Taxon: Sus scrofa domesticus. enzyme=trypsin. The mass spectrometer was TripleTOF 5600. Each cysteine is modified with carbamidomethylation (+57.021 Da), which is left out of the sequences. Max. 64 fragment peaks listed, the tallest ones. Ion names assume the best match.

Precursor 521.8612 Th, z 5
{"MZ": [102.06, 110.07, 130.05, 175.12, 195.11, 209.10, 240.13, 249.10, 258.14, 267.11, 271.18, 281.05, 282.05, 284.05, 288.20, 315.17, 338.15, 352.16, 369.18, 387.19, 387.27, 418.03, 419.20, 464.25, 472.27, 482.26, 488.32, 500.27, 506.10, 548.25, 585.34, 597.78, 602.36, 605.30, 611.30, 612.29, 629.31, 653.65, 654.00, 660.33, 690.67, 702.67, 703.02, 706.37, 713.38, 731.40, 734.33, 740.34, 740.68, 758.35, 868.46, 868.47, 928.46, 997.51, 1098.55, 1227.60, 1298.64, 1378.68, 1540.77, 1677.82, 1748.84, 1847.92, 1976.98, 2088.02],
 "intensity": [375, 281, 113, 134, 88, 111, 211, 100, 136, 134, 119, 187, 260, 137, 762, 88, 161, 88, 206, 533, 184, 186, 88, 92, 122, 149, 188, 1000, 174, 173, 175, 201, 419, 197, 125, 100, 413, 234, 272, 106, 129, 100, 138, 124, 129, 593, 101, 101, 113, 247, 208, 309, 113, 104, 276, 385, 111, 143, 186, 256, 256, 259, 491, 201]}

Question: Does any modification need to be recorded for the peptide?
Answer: No, there is none to report.

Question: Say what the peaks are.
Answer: 175.12 [y1 +R], 288.20 [y2 +L], 387.27 [y3 +V], 488.32 [y4 +T], 602.36 [y5 +N], 731.40 [y6 +E], 868.46 [y7 +H], 997.51 [y8 +E], 1098.55 [y9 +T], 1227.60 [y10 +E], 1298.64 [y11 +A], 706.37 [y12^2 +L], 1540.77 [y13 +E], 1677.82 [y14 +H], 1748.84 [y15 +A], 1847.92 [y16 +V], 1976.98 [y17 +E], 702.67 [y18^3 +E], 258.14 [b2 +KE], 387.19 [b3 +E], 500.27 [b4 +L], 629.31 [b5 +E], 758.35 [b6 +E], 928.46 [b8 +VA], 597.78 [b10^2 +HE], 1378.68 [b12 +LA], 740.34 [b19^3], 271.18 [y2-NH3], 585.34 [y5-NH3], 713.38 [y6-H2O], 605.30 [y10-H2O^2], 2088.02 [y18-H2O], 240.13 [b2-H2O], 369.18 [b3-H2O], 482.26 [b4-H2O], 611.30 [b5-H2O], 612.29 [b5-NH3], 472.27 [a4], 249.10 [internal-HE-H2O], 267.11 [internal-HE], 315.17 [internal-NTV], 102.06 [imm(E)], 110.07 [imm(H)]

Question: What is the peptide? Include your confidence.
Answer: KEELEEVAHELAETEHENTVLR
P(correct): 98%

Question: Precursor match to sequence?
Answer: The theoretical m/z is 521.8606, which gives an error of +1.1 ppm.

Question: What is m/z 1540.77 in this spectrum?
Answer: Peak m/z 1540.77 -> y13: the last 13 residues (ELAETEHENTVLR), charge 1+.